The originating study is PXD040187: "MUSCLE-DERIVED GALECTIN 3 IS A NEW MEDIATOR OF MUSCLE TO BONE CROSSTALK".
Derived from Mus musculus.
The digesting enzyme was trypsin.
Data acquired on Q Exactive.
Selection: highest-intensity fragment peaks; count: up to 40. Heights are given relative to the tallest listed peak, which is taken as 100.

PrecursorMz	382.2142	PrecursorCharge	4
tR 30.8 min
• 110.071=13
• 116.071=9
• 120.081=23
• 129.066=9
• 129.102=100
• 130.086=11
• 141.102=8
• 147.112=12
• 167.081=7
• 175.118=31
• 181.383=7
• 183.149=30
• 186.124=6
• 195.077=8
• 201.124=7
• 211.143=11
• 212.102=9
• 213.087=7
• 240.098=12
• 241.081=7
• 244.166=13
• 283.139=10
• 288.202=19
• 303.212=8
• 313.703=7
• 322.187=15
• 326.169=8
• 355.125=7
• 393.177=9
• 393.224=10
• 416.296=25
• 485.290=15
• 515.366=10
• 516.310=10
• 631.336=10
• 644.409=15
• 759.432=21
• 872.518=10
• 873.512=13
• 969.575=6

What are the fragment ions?
129.102 y1-H2O; 130.086 y1-NH3; 147.112 y1; 240.098 b2-H2O; 241.081 b2-NH3; 303.212 y2; 313.703 y5-H2O^2+; 326.169 internal PLD; 355.125 b3-NH3; 416.296 y3; 485.290 y8^2+; 515.366 y4; 644.409 y5; 759.432 y6; 872.518 y7; 969.575 y8

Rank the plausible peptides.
{"QENGKPLDEVLRK": "secure"}

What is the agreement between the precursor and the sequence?
The m/z calculates to 382.2138, so the error is +1.1 ppm.